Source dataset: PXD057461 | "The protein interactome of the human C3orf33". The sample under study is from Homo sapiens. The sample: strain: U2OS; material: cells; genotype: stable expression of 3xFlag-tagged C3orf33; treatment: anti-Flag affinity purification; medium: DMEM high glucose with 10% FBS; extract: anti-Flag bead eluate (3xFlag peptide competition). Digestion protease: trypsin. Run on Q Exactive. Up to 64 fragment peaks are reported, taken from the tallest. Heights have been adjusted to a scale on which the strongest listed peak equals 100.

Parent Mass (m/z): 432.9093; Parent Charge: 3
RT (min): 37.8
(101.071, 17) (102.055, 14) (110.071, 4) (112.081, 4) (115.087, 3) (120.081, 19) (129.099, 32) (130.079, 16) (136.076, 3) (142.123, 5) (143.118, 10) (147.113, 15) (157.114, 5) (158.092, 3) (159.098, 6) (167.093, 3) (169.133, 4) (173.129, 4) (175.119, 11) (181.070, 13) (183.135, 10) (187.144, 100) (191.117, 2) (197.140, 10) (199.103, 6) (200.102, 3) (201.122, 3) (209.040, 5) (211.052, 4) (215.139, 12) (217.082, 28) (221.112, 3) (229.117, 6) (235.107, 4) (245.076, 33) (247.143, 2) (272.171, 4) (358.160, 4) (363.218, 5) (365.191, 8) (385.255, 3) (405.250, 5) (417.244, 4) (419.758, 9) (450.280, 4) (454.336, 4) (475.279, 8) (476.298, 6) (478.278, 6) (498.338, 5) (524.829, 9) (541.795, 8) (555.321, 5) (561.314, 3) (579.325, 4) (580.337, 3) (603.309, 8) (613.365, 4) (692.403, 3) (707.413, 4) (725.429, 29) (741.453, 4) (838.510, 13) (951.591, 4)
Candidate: TLDELGIH[Carbamidomethyl]LTK (prob. 65%)
Neutral mass: 1295.706 Da
Annotated peaks: 102.055 is E immonium | 110.071 is H immonium | 147.113 is y1 | 187.144 is a2 | 215.139 is b2 | 358.160 is internal LDE | 363.218 is y6²⁺ | 365.191 is internal GIH[Carbamidomethyl] | 419.758 is y7²⁺ | 475.279 is y8-H2O²⁺ | 478.278 is internal LGIH[Carbamidomethyl] | 541.795 is y9²⁺ | 555.321 is y4 | 707.413 is y6-H2O | 725.429 is y6 | 838.510 is y7